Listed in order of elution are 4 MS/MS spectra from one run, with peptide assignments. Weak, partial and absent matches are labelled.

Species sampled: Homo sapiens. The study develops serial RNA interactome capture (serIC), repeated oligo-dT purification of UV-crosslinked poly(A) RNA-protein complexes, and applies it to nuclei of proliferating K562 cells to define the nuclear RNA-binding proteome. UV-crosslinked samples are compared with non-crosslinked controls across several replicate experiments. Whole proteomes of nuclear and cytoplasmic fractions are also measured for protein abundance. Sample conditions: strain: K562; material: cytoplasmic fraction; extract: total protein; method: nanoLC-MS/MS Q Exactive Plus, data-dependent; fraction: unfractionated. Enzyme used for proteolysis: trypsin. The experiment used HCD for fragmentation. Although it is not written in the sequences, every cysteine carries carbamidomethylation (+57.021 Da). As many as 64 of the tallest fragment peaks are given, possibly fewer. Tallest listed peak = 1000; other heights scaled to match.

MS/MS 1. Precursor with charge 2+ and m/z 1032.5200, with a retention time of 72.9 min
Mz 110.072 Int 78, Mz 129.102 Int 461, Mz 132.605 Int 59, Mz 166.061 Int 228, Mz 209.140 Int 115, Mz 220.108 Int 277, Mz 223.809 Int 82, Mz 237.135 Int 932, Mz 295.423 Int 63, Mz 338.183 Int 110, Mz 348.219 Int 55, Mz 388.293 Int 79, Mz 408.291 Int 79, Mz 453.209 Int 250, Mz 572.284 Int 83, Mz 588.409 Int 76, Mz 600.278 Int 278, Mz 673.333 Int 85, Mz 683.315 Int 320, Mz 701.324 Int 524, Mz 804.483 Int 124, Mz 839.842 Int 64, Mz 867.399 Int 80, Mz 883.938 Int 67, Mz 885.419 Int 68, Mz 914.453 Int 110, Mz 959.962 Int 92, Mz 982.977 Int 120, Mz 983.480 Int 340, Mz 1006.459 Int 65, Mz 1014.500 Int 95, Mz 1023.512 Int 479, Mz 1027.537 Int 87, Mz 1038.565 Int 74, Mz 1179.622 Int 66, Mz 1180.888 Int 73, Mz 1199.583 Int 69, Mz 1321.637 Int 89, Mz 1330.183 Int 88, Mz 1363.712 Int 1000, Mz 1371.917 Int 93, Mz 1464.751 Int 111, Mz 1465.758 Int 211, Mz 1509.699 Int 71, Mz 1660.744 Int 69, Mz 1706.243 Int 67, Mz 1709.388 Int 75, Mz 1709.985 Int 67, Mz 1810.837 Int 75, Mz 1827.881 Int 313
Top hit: VHTDFTPSPYDTDSLKIK (confidence 80%); VHTDFTPSPYDTDSLKLK (confidence 15%)
I/L variants: identical fragment masses.
Observed mass: 2063.025 Da
Peak assignments (top candidate):
Mz 110.072 Int 78 "Imm-H", Mz 129.102 Int 461 "y(1)-H2O", Mz 132.605 Int 59 "none", Mz 166.061 Int 228 "none", Mz 209.140 Int 115 "a(2)", Mz 220.108 Int 277 "none", Mz 223.809 Int 82 "none", Mz 237.135 Int 932 "b(2)", Mz 295.423 Int 63 "none", Mz 338.183 Int 110 "b(3)", Mz 348.219 Int 55 "none", Mz 388.293 Int 79 "y(3)", Mz 408.291 Int 79 "none", Mz 453.209 Int 250 "b(4)", Mz 572.284 Int 83 "a(5)", Mz 588.409 Int 76 "y(5)", Mz 600.278 Int 278 "b(5)", Mz 673.333 Int 85 "a(6)", Mz 683.315 Int 320 "b(6)-H2O", Mz 701.324 Int 524 "b(6)", Mz 804.483 Int 124 "y(7)", Mz 839.842 Int 64 "none", Mz 867.399 Int 80 "b(8)-H2O", Mz 883.938 Int 67 "none", Mz 885.419 Int 68 "b(8)", Mz 914.453 Int 110 "y(16)²⁺", Mz 959.962 Int 92 "none", Mz 982.977 Int 120 "y(17)²⁺", Mz 983.480 Int 340 "none", Mz 1006.459 Int 65 "none", Mz 1014.500 Int 95 "none", Mz 1023.512 Int 479 "p-H2O²⁺", Mz 1027.537 Int 87 "none", Mz 1038.565 Int 74 "none", Mz 1179.622 Int 66 "y(10)", Mz 1180.888 Int 73 "none", Mz 1199.583 Int 69 "none", Mz 1321.637 Int 89 "none", Mz 1330.183 Int 88 "none", Mz 1363.712 Int 1000 "y(12)", Mz 1371.917 Int 93 "none", Mz 1464.751 Int 111 "y(13)", Mz 1465.758 Int 211 "none", Mz 1509.699 Int 71 "none", Mz 1660.744 Int 69 "none", Mz 1706.243 Int 67 "none", Mz 1709.388 Int 75 "none", Mz 1709.985 Int 67 "none", Mz 1810.837 Int 75 "none", Mz 1827.881 Int 313 "none"

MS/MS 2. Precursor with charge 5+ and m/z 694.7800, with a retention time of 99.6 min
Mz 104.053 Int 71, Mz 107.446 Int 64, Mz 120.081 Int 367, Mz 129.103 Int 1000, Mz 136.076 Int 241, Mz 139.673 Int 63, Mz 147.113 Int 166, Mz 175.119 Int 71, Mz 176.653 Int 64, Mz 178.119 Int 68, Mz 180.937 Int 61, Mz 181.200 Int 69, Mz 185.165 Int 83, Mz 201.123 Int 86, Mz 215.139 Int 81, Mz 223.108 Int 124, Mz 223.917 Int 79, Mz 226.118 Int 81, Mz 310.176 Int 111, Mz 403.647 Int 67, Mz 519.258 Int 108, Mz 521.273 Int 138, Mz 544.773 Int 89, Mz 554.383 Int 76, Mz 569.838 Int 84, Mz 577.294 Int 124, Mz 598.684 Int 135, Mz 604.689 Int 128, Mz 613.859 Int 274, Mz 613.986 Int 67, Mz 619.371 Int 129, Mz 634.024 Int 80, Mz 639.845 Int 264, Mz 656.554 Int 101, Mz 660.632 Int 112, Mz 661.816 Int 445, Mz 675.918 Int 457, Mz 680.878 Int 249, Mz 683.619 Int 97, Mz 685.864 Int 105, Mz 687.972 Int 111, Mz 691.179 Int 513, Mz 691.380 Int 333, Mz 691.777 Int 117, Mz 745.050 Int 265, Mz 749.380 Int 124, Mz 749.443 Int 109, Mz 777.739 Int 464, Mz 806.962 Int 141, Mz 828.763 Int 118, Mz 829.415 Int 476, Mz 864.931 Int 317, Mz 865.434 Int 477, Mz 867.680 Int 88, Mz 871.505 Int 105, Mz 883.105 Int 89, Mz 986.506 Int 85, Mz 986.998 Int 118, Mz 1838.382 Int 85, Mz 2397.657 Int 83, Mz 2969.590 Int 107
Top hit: GKVRDKLNNLVLFDKATYDKLCKEVPNYK with an M+1 precursor (confidence 90%)
Explained intensity: 59%; Observed mass: 3468.864 Da (M+1 peak); Order not shown by the fragments: G1-L10, T17-D19, K20-L21, C22-K23, E24-V25, P26-N27
Peak assignments:
Mz 104.053 Int 71 "none", Mz 107.446 Int 64 "none", Mz 120.081 Int 367 "Imm-F", Mz 129.103 Int 1000 "y(1)-H2O", Mz 136.076 Int 241 "Imm-Y", Mz 139.673 Int 63 "none", Mz 147.113 Int 166 "y(1)", Mz 175.119 Int 71 "none", Mz 176.653 Int 64 "none", Mz 178.119 Int 68 "none", Mz 180.937 Int 61 "none", Mz 181.200 Int 69 "none", Mz 185.165 Int 83 "none", Mz 201.123 Int 86 "none", Mz 215.139 Int 81 "none", Mz 223.108 Int 124 "none", Mz 223.917 Int 79 "none", Mz 226.118 Int 81 "none", Mz 310.176 Int 111 "y(2)", Mz 403.647 Int 67 "none", Mz 519.258 Int 108 "y(8)²⁺", Mz 521.273 Int 138 "y(4)", Mz 544.773 Int 89 "none", Mz 554.383 Int 76 "none", Mz 569.838 Int 84 "b(10)²⁺", Mz 577.294 Int 124 "none", Mz 598.684 Int 135 "none", Mz 604.689 Int 128 "b(16)³⁺", Mz 613.859 Int 274 "none", Mz 613.986 Int 67 "none", Mz 619.371 Int 129 "b(11)²⁺", Mz 634.024 Int 80 "none", Mz 639.845 Int 264 "y(10)²⁺", Mz 656.554 Int 101 "none", Mz 660.632 Int 112 "none", Mz 661.816 Int 445 "none", Mz 675.918 Int 457 "b(12)²⁺", Mz 680.878 Int 249 "none", Mz 683.619 Int 97 "none", Mz 685.864 Int 105 "none", Mz 687.972 Int 111 "none", Mz 691.179 Int 513 "p-NH3⁵⁺", Mz 691.380 Int 333 "p-NH3⁵⁺ M+1", Mz 691.777 Int 117 "none", Mz 745.050 Int 265 "none", Mz 749.380 Int 124 "y(6)", Mz 749.443 Int 109 "b(13)²⁺", Mz 777.739 Int 464 "y(19)³⁺", Mz 806.962 Int 141 "b(14)²⁺", Mz 828.763 Int 118 "none", Mz 829.415 Int 476 "y(13)²⁺", Mz 864.931 Int 317 "y(14)²⁺", Mz 865.434 Int 477 "y(14)²⁺ M+1", Mz 867.680 Int 88 "none", Mz 871.505 Int 105 "none", Mz 883.105 Int 89 "none", Mz 986.506 Int 85 "y(16)²⁺", Mz 986.998 Int 118 "none", Mz 1838.382 Int 85 "none", Mz 2397.657 Int 83 "none", Mz 2969.590 Int 107 "none"

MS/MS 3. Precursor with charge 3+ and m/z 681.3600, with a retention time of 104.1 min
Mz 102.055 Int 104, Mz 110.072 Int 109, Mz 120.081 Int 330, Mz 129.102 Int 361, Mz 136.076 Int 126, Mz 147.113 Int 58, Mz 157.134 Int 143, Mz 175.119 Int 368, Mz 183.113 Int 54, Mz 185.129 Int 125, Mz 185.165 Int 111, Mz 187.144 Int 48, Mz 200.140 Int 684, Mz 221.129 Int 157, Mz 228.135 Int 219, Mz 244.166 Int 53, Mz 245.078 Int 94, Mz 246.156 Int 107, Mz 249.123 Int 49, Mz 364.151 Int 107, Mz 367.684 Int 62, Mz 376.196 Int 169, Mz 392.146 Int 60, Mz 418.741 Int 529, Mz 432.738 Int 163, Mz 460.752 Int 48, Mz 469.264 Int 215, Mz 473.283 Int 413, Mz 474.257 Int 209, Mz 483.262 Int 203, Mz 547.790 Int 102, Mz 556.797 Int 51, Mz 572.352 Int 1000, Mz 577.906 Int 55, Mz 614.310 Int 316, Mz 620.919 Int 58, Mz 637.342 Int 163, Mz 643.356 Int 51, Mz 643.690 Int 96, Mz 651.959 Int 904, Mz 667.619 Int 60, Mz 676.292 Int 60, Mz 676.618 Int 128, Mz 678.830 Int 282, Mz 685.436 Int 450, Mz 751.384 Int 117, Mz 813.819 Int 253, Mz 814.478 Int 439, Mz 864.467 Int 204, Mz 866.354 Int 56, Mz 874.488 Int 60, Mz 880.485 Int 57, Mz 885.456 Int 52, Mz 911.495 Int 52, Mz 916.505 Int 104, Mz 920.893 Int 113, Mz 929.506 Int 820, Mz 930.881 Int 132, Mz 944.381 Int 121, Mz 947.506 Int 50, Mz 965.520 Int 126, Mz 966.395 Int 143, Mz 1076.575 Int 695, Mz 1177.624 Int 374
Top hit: NIKHSGNITFDEIVNIAR with an M+1 precursor (confidence 90%)
Explained intensity: 69%; Observed mass: 2041.058 Da (M+1 peak); Order not shown by the fragments: N1-I2, K3-G6, N15-I16
Peak assignments:
Mz 102.055 Int 104 "Imm-E", Mz 110.072 Int 109 "Imm-H", Mz 120.081 Int 330 "Imm-F", Mz 129.102 Int 361 "none", Mz 136.076 Int 126 "none", Mz 147.113 Int 58 "none", Mz 157.134 Int 143 "internal IA-CO", Mz 175.119 Int 368 "y(1)", Mz 183.113 Int 54 "none", Mz 185.129 Int 125 "internal IA", Mz 185.165 Int 111 "none", Mz 187.144 Int 48 "none", Mz 200.140 Int 684 "a(2)", Mz 221.129 Int 157 "internal TF-CO", Mz 228.135 Int 219 "b(2)", Mz 244.166 Int 53 "none", Mz 245.078 Int 94 "internal DE", Mz 246.156 Int 107 "y(2)", Mz 249.123 Int 49 "internal TF", Mz 364.151 Int 107 "internal TFD", Mz 367.684 Int 62 "b(7)-NH3²⁺", Mz 376.196 Int 169 "b(7)²⁺", Mz 392.146 Int 60 "internal FDE", Mz 418.741 Int 529 "none", Mz 432.738 Int 163 "b(8)²⁺", Mz 460.752 Int 48 "none", Mz 469.264 Int 215 "none", Mz 473.283 Int 413 "y(4)", Mz 474.257 Int 209 "b(9)-H2O²⁺", Mz 483.262 Int 203 "b(9)²⁺", Mz 547.790 Int 102 "b(10)-H2O²⁺", Mz 556.797 Int 51 "b(10)²⁺", Mz 572.352 Int 1000 "y(5)", Mz 577.906 Int 55 "none", Mz 614.310 Int 316 "b(11)²⁺", Mz 620.919 Int 58 "none", Mz 637.342 Int 163 "b(6)", Mz 643.356 Int 51 "none", Mz 643.690 Int 96 "none", Mz 651.959 Int 904 "none", Mz 667.619 Int 60 "none", Mz 676.292 Int 60 "none", Mz 676.618 Int 128 "none", Mz 678.830 Int 282 "b(12)²⁺", Mz 685.436 Int 450 "y(6)", Mz 751.384 Int 117 "b(7)", Mz 813.819 Int 253 "none", Mz 814.478 Int 439 "y(7)", Mz 864.467 Int 204 "b(8)", Mz 866.354 Int 56 "none", Mz 874.488 Int 60 "none", Mz 880.485 Int 57 "none", Mz 885.456 Int 52 "none", Mz 911.495 Int 52 "y(8)-H2O", Mz 916.505 Int 104 "none", Mz 920.893 Int 113 "none", Mz 929.506 Int 820 "y(8)", Mz 930.881 Int 132 "none", Mz 944.381 Int 121 "none", Mz 947.506 Int 50 "b(9)-H2O", Mz 965.520 Int 126 "b(9)", Mz 966.395 Int 143 "none", Mz 1076.575 Int 695 "y(9)", Mz 1177.624 Int 374 "y(10)"

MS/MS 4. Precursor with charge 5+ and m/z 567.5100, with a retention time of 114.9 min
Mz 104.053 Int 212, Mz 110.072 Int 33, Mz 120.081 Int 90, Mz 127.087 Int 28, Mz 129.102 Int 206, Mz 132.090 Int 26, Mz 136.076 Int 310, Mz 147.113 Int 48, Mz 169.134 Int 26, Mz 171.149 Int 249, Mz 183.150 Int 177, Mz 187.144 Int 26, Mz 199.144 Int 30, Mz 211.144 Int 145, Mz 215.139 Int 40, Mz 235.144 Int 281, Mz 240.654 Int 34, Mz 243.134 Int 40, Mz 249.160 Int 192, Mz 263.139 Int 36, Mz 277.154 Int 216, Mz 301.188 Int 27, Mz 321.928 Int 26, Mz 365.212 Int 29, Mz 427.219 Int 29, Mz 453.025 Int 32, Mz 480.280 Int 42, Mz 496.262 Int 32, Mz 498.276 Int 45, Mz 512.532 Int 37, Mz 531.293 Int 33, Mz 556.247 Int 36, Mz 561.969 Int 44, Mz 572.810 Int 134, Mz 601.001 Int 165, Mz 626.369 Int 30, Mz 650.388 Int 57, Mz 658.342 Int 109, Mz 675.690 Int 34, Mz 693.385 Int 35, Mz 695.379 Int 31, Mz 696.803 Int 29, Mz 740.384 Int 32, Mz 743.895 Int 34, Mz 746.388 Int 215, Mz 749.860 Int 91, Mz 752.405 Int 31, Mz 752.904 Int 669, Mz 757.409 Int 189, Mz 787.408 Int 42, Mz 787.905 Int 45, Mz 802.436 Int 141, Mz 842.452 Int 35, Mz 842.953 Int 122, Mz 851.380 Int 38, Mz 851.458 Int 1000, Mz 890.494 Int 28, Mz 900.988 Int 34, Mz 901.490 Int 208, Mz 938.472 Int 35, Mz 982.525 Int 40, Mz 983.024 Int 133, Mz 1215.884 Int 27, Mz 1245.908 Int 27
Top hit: MKPLMGVIYVPLTDKEKQWSRWK (confidence 90%)
Explained intensity: 56%; Observed mass: 2832.514 Da; Order not shown by the fragments: M1-G6, P11-L12, T13-W22
Peak assignments:
Mz 104.053 Int 212 "Imm-M", Mz 110.072 Int 33 "none", Mz 120.081 Int 90 "none", Mz 127.087 Int 28 "none", Mz 129.102 Int 206 "y(1)-H2O", Mz 132.090 Int 26 "none", Mz 136.076 Int 310 "Imm-Y", Mz 147.113 Int 48 "y(1)", Mz 169.134 Int 26 "none", Mz 171.149 Int 249 "none", Mz 183.150 Int 177 "internal PL-CO", Mz 187.144 Int 26 "internal LT-CO", Mz 199.144 Int 30 "none", Mz 211.144 Int 145 "internal PL", Mz 215.139 Int 40 "internal LT", Mz 235.144 Int 281 "internal YV-CO", Mz 240.654 Int 34 "none", Mz 243.134 Int 40 "none", Mz 249.160 Int 192 "internal IY-CO", Mz 263.139 Int 36 "internal YV", Mz 277.154 Int 216 "internal IY", Mz 301.188 Int 27 "none", Mz 321.928 Int 26 "none", Mz 365.212 Int 29 "none", Mz 427.219 Int 29 "internal PLTD", Mz 453.025 Int 32 "none", Mz 480.280 Int 42 "none", Mz 496.262 Int 32 "none", Mz 498.276 Int 45 "internal PLMGV", Mz 512.532 Int 37 "none", Mz 531.293 Int 33 "none", Mz 556.247 Int 36 "none", Mz 561.969 Int 44 "none", Mz 572.810 Int 134 "none", Mz 601.001 Int 165 "y(14)³⁺", Mz 626.369 Int 30 "none", Mz 650.388 Int 57 "none", Mz 658.342 Int 109 "b(6)", Mz 675.690 Int 34 "none", Mz 693.385 Int 35 "none", Mz 695.379 Int 31 "none", Mz 696.803 Int 29 "none", Mz 740.384 Int 32 "b(7)-NH3", Mz 743.895 Int 34 "none", Mz 746.388 Int 215 "y(11)²⁺", Mz 749.860 Int 91 "none", Mz 752.405 Int 31 "none", Mz 752.904 Int 669 "none", Mz 757.409 Int 189 "b(7)", Mz 787.408 Int 42 "none", Mz 787.905 Int 45 "none", Mz 802.436 Int 141 "none", Mz 842.452 Int 35 "y(13)-H2O²⁺", Mz 842.953 Int 122 "none", Mz 851.380 Int 38 "none", Mz 851.458 Int 1000 "y(13)²⁺", Mz 890.494 Int 28 "none", Mz 900.988 Int 34 "y(14)²⁺", Mz 901.490 Int 208 "none", Mz 938.472 Int 35 "none", Mz 982.525 Int 40 "y(15)²⁺", Mz 983.024 Int 133 "none", Mz 1215.884 Int 27 "none", Mz 1245.908 Int 27 "none"